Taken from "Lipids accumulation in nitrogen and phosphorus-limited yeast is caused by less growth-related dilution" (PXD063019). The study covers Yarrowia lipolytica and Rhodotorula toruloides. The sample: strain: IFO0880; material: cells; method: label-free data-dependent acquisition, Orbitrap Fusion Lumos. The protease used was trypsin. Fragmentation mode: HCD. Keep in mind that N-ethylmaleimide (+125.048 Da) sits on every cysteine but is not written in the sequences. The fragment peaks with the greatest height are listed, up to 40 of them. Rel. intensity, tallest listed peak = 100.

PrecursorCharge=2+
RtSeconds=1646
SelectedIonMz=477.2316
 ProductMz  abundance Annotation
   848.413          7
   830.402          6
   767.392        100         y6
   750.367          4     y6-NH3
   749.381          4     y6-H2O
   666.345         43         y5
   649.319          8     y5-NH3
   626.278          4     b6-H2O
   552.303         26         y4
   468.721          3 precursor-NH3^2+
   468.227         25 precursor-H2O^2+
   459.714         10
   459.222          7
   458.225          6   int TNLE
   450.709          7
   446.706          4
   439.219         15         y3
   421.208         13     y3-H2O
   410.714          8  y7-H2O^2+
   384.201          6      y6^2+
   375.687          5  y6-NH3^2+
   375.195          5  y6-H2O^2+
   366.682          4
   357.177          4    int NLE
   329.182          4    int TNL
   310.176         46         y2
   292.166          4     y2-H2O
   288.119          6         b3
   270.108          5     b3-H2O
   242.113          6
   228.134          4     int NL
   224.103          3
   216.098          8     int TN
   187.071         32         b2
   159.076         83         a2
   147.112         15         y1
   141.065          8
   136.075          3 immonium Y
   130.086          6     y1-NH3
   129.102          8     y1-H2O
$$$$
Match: DATNLEYK
Reliability: 99%
Modified residues: none | Monoisotopic mass: 952.4502 Da | Error: -1.6 ppm | Explained intensity: 89% | Bond coverage: 6 of 7 | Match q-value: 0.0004 | Observed mass: 952.449 Da | Order taken from the database: D1-A2